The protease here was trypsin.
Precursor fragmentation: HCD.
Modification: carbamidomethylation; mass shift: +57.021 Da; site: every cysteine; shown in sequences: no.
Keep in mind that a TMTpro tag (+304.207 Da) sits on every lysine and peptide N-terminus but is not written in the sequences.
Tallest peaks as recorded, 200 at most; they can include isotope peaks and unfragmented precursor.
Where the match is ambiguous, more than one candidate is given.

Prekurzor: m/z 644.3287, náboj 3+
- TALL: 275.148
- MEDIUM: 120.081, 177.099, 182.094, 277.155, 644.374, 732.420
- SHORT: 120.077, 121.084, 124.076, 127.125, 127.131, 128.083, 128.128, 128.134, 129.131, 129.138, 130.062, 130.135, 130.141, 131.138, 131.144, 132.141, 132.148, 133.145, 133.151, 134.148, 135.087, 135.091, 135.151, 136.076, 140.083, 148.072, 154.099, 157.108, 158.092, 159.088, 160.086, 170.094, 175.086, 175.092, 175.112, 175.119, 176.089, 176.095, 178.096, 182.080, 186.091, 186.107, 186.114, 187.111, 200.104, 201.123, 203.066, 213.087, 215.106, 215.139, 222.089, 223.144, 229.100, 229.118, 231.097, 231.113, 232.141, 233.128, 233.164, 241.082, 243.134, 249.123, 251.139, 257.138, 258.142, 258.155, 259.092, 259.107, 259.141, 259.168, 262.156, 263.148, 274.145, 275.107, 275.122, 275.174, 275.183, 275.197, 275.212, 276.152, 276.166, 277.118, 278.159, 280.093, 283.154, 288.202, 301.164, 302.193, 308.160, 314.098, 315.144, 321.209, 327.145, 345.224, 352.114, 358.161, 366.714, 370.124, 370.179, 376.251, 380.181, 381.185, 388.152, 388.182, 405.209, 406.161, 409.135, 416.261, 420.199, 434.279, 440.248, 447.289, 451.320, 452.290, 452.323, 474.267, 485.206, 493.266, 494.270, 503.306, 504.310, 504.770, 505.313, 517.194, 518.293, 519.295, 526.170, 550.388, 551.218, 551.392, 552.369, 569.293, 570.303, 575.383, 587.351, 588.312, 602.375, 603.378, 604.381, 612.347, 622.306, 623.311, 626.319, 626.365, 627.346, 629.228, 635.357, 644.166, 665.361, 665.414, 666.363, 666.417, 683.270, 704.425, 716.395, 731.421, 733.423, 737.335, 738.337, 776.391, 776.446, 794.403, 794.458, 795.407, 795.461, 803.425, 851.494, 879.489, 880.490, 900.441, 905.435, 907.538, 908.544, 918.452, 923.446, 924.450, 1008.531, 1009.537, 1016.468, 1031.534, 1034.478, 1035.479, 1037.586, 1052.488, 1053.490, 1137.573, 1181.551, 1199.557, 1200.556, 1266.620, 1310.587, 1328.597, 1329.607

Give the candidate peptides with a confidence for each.
AAGVEFEEEFLETR [confident]

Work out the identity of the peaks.
175.119 y1+
276.166 y2+
405.209 y3+
518.293 y4+
665.361 y5+
794.403 y6+
923.446 y7+
1052.488 y8+
1199.557 y9+
1328.597 y10+
376.251 b1+
447.289 b2+
504.310 b3+
603.378 b4+
732.420 b5+
879.489 b6+
1008.531 b7+
1137.573 b8+
1266.620 b9+
157.108 y1-H2O+
158.092 y1-NH3+
258.155 y2-H2O+
259.141 y2-NH3+
388.182 y3-NH3+
251.139 y4-NH3++
776.391 y6-H2O+
905.435 y7-H2O+
1034.478 y8-H2O+
1181.551 y9-H2O+
1310.587 y10-H2O+
575.383 a4+
704.425 a5+
851.494 a6+
388.152 int(EFE-H2O)
406.161 int(EFE)
120.081 Imm-F
127.125 reporter
127.131 reporter
128.128 reporter
128.134 reporter
129.131 reporter
129.138 reporter
130.135 reporter
130.141 reporter
131.138 reporter
131.144 reporter
132.141 reporter
132.148 reporter
133.145 reporter
133.151 reporter
134.148 reporter
135.151 reporter
121.084 Imm-F 13C
505.313 b3+ 13C
519.295 y4+ 13C
604.381 b4+ 13C
666.363 y5+ 13C
733.423 b5+ 13C
795.407 y6+ 13C
880.490 b6+ 13C
924.450 y7+ 13C
1009.537 b7+ 13C
1035.479 y8-H2O+ 13C
1053.490 y8+ 13C
1200.556 y9+ 13C
1329.607 y10+ 13C